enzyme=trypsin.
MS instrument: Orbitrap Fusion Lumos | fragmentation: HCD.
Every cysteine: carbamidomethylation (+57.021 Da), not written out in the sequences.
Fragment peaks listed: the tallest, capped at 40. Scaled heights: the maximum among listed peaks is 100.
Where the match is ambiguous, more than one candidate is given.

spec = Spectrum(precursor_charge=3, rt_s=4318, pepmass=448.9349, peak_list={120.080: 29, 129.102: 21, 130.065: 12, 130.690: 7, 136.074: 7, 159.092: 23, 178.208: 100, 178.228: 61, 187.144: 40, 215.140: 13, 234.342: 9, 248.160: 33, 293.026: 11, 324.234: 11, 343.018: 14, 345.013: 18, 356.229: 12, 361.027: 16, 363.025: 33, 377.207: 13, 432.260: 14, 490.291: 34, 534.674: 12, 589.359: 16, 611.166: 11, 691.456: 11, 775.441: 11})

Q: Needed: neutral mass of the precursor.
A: Using (m/z − 1.00728) × 3, the mass is 1343.783 Da.

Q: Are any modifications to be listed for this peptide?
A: Yes, specifically a diglycine remnant of ubiquitin on K3.

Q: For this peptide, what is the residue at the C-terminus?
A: Lysine (K)

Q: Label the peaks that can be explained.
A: 248.16 y2, 377.21 y3, 490.29 y4, 589.36 y5, 775.44 y6, 215.14 b2, 129.10 y1-H2O, 187.14 a2, 159.09 immonium W

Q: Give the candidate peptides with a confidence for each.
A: {"TIK[GG]LWVLETK": "almost certain, 99%"}

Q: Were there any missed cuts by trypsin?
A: No site was missed.

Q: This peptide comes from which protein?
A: WD repeat-containing protein 43 (WDR43, Q15061), residues 189 to 198.

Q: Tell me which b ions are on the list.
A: b2.